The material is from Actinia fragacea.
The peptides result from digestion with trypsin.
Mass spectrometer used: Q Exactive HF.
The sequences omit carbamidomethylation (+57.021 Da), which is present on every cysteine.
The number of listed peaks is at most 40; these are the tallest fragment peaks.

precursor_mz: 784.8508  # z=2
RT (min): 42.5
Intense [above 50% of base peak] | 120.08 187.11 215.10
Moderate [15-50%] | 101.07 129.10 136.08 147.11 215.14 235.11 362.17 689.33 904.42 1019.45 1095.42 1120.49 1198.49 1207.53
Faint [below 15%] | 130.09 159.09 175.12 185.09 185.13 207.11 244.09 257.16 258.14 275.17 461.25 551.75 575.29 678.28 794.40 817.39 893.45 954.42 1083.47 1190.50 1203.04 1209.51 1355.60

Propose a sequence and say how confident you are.
1) DVFSTDSQNNWQK, 99%

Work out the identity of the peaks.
{"147.11": "y1", "275.17": "y2", "461.25": "y3", "575.29": "y4", "689.33": "y5", "817.39": "y6", "904.42": "y7", "1019.45": "y8", "1120.49": "y9", "1207.53": "y10", "215.10": "b2", "362.17": "b3", "129.10": "y1-18", "130.09": "y1-17", "257.16": "y2-18", "258.14": "y2-17", "551.75": "y9-18(2+)", "1190.50": "y10-17", "187.11": "a2", "207.11": "internal FS-28", "235.11": "internal FS", "101.07": "immonium Q", "120.08": "immonium F", "159.09": "immonium W"}

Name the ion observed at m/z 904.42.
The peak at m/z 904.42 is assigned to y7, which represents the last 7 residues (SQNNWQK), charge 1+.

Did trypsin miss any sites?
The peptide contains none.

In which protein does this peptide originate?
Anoctamin (LOC116299980, A0A6P8I7M1, Actinia tenebrosa), residues 18 to 30.